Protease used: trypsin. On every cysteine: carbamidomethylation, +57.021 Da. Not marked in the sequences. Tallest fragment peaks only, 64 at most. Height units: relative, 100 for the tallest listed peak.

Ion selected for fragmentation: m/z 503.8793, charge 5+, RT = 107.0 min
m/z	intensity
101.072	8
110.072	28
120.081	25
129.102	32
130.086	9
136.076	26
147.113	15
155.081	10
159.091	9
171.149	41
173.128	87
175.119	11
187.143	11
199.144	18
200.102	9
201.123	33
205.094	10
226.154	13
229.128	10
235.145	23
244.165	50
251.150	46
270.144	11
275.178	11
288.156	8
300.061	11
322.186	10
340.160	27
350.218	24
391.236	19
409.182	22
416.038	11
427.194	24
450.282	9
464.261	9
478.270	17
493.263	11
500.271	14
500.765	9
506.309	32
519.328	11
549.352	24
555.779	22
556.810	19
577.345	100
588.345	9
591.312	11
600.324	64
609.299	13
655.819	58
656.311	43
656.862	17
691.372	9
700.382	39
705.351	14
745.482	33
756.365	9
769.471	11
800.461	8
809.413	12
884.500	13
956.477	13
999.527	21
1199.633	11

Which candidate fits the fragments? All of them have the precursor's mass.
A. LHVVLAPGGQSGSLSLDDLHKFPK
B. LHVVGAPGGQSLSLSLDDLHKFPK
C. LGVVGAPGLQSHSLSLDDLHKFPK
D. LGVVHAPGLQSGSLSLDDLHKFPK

B; LHVVGAPGGQSLSLSLDDLHKFPK. Matched b and y ions stand at 15 for A, 17 for B, 13 for C and 15 for D.

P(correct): 99%
Fragment matches:
101.072  Q immonium
110.072  H immonium
120.081  F immonium
129.102  y1-H2O
130.086  y1-NH3
147.113  y1
155.081  internal-PG
171.149  internal-VV-CO
173.128  internal-SL-CO
199.144  internal-VV
201.123  internal-SL
226.154  y2-H2O
244.165  y2
251.150  b2
270.144  internal-SLS-H2O
288.156  internal-SLS
340.160  internal-PGGQ
350.218  b3
391.236  y3
427.194  internal-PGGQS
493.263  b11-H2O^2+
500.271  y8^2+
506.309  b5
519.328  y4
549.352  a6
556.810  y9^2+
577.345  b6
591.312  y10-H2O^2+
600.324  y10^2+
656.862  y11^2+
691.372  y12-H2O^2+
700.382  y12^2+
769.471  y6
884.500  y7
999.527  y8
1199.633  y10